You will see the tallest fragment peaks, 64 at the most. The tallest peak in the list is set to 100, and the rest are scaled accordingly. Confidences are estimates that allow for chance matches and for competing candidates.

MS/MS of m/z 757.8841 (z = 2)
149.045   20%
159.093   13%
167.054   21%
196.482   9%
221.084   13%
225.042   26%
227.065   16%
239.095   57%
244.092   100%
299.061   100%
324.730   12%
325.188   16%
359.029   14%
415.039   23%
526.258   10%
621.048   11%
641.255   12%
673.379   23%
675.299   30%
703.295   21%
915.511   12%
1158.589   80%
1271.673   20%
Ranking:
* DQLGADEIAQWLR: 90%
Mods: none
Molecular formula: C66H103N19O22
Calculated monoisotopic mass: 1513.7525 Da
Error: +0.8 ppm
Share of listed intensity explained: 40%
Cleavages seen: 4 of 12
Observed mass: 1513.754 Da
What each peak is: 244.092 (b2) | 1158.589 (y10) | 673.379 (y5) | 1271.673 (y11) | 227.065 (b2-NH3) | 159.093 (immonium W) | 915.511 (y7)

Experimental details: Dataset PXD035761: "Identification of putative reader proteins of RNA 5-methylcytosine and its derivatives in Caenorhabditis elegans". Material from Caenorhabditis elegans was analysed. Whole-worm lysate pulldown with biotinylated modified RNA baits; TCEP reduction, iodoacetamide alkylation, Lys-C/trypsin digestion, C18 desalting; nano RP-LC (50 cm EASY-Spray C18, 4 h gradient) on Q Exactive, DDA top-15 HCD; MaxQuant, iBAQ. Sample details: material: whole worm lysate, RNA bait pulldown; time: gravid adult; medium: NGM plates with E. coli HB101. The protease here was trypsin. The mass spectrometer used for acquisition was Q Exactive. These are deconvoluted peaks, so an ion of higher charge, the precursor included, can appear at its 1+ m/z.